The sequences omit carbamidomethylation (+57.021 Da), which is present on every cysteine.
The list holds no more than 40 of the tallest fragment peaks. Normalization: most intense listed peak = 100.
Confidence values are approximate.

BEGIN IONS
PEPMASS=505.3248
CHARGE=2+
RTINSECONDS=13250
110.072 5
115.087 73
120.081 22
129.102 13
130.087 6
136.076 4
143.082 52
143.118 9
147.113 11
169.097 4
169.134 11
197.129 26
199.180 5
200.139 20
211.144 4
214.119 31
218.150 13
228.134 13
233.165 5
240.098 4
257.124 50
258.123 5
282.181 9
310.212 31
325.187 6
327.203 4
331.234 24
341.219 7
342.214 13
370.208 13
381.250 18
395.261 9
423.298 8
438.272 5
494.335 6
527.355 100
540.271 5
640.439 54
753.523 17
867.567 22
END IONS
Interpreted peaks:
m/z 147.113: y1
m/z 218.150: y2
m/z 331.234: y3
m/z 527.355: y5
m/z 640.439: y6
m/z 753.523: y7
m/z 867.567: y8
m/z 143.082: b1
m/z 257.124: b2
m/z 370.208: b3
m/z 129.102: y1-H2O
m/z 130.087: y1-NH3
m/z 200.139: y2-H2O
m/z 240.098: b2-NH3
m/z 115.087: a1
m/z 342.214: a3
m/z 169.134: internal PV-CO
m/z 197.129: internal PV
m/z 211.144: internal IP
m/z 228.134: internal NI
m/z 310.212: internal IPV
m/z 341.219: internal NII
m/z 381.250: internal PVIA
m/z 423.298: internal IIPV
m/z 438.272: internal NIIP
Likeliest peptide: [Carbamyl]-VNIIPVIAK (prob. 99%)
PTMs: carbamylation on the N-terminus; Elemental formula: C47H84N12O12; Calculated mass: 1008.6332 Da; Cleavages seen: 7 of 8; Observed mass: 1008.635 Da

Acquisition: The sample was sourced from Homo sapiens. Conditions of this sample: material: cell line; strain: SNU119. Method used for fragmentation: HCD.